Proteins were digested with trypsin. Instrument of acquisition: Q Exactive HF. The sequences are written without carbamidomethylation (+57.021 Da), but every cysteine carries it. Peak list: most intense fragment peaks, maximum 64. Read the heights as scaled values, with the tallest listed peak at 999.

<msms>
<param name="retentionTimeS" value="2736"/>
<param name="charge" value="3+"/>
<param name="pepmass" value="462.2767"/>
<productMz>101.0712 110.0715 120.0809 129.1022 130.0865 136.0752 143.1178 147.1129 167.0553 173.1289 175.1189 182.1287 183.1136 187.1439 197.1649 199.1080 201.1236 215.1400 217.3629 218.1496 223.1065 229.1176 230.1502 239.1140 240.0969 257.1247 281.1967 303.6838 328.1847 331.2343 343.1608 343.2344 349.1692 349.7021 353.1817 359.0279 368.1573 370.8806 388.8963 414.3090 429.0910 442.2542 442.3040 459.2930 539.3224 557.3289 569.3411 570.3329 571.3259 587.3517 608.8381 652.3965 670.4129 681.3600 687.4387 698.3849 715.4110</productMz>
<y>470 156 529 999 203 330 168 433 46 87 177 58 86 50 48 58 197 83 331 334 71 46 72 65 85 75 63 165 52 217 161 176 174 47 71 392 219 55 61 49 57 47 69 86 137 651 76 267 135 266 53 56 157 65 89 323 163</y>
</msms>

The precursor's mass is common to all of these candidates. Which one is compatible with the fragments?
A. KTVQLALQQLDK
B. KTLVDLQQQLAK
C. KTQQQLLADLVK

B
Matches (b and y ions) = 2 for A, 11 for B and 3 for C.

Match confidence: 99%
Peak annotations: Q immonium at 101.07, y1-H2O at 129.10, y1-NH3 at 130.09, y1 at 147.11, y2-NH3 at 201.12, y2 at 218.15, b2 at 230.15, int(LVD) at 328.18, y3 at 331.23, b3 at 343.23, a4 at 414.31, b4 at 442.30, y4 at 459.29, b5-H2O at 539.32, b5 at 557.33, y10-H2O^2 at 569.34, y5 at 587.35, b6 at 670.41, y6-NH3 at 698.38, y6 at 715.41